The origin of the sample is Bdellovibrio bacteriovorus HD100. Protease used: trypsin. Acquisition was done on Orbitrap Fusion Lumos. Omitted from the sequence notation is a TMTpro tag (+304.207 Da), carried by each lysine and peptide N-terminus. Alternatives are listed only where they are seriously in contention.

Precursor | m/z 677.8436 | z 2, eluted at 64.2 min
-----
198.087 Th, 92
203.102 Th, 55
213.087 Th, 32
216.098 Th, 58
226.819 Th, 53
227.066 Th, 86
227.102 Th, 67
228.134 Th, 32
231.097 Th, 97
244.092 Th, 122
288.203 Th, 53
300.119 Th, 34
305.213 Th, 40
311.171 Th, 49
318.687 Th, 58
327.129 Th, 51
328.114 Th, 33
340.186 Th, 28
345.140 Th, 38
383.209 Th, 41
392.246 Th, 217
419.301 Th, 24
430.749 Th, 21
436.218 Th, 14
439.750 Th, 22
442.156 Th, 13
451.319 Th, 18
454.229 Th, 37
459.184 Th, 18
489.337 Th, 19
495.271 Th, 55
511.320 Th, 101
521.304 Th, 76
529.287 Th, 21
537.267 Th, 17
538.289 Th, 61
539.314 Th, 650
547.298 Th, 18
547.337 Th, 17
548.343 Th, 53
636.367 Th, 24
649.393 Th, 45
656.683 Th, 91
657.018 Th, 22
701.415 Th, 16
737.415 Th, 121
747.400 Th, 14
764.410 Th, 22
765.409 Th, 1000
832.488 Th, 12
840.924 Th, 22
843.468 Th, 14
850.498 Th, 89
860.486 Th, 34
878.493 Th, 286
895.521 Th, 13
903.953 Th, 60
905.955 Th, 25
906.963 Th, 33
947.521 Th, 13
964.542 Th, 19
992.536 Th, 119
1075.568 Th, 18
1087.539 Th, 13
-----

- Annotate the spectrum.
  m/z 392.246: b1 +S
m/z 539.314: b2 +F
m/z 636.367: b3 +P
m/z 765.409: b4 +E
m/z 878.493: b5 +L
m/z 992.536: b6 +N
m/z 244.092: y2-18
m/z 345.140: y3-18
m/z 459.184: y4-18
m/z 521.304: b2-18
m/z 747.400: b4-18
m/z 860.486: b5-18
m/z 1075.568: b7-18
m/z 511.320: a2
m/z 737.415: a4
m/z 850.498: a5
m/z 964.542: a6
m/z 198.087: internal NT-18
m/z 203.102: internal TE-28
m/z 213.087: internal TE-18
m/z 216.098: internal NT
m/z 227.102: internal PE
m/z 228.134: internal LN
m/z 231.097: internal TE
m/z 340.186: internal PEL
m/z 454.229: internal PELN
m/z 305.213: cleaved tag

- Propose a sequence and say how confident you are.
    SFPELNTEN (confident)

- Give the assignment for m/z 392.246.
  For m/z 392.246, the assignment is b1: the first residue (S), charge 1+.

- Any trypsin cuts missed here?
  None.